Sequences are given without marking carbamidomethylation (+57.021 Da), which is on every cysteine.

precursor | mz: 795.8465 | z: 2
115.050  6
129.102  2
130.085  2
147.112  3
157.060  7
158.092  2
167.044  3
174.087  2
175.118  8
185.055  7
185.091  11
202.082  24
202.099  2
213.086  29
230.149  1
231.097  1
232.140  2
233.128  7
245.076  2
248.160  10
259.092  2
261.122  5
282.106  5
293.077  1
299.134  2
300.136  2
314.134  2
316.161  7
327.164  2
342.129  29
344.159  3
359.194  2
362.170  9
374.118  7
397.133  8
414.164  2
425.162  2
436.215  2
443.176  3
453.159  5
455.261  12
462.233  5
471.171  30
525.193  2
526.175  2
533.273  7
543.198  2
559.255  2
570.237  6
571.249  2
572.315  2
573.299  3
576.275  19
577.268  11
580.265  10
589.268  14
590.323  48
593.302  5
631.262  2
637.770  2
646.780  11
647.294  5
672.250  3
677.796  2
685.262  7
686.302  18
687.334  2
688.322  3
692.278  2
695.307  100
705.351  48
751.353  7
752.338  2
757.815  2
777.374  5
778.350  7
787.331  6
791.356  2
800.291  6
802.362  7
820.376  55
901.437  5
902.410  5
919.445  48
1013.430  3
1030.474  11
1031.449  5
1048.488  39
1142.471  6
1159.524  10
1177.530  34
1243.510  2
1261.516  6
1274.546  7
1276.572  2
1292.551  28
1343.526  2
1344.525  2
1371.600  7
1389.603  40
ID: SNPDEEVDDGRETK
Confidence: 0.99
Modifications: none
Precursor error: -1.3 ppm
Backbone bonds with an ion: 10 of 13
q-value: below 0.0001
Protein match: Adenylate cyclase type 9 (MEDL_18127, A0A8S3RER8)
Residues: 284-297
Taxon: Mytilus edulis
Ions assigned:
y1-18: 129.102
y1-17: 130.085
y1: 147.112
a2: 174.087
b2-17: 185.055
int(PD-28): 185.091
b2: 202.082
int(PD): 213.086
y2-18: 230.149
int(ET): 231.097
int(DE): 245.076
y2: 248.160
int(EE): 259.092
b3-17: 282.106
b3: 299.134
int(PDE): 342.129
y3-18: 359.194
int(DEE): 374.118
b4-17: 397.133
b4: 414.164
int(PDEE): 471.171
b5-18: 525.193
b5-17: 526.175
b5: 543.198
int(PDEEV): 570.237
y5-18: 572.315
y5-17: 573.299
y10-18^2: 580.265
y10^2: 589.268
y5: 590.323
y11^2: 646.780
b6: 672.250
int(PDEEVD): 685.262
y12-18^2: 686.302
y6-18: 687.334
y6-17: 688.322
y12^2: 695.307
y6: 705.351
parent-17^2: 787.331
y7-18: 802.362
y7: 820.376
y8-18: 901.437
y8-17: 902.410
y8: 919.445
y9-18: 1030.474
y9: 1048.488
y10-18: 1159.524
y10: 1177.530
y11-18: 1274.546
y11: 1292.551
b12: 1343.526
b12+i: 1344.525
y12-18: 1371.600
y12: 1389.603

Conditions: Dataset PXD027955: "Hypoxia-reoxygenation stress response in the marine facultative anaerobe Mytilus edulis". This sample is of Mytilus edulis origin. Recorded for this sample: material: digestive gland mitochondria; extract: phosphoprotein enrichment; treatment: hypoxia-reoxygenation (10 min anoxia, 15 min reoxygenation). Cleaved with trypsin. Run on Q Exactive.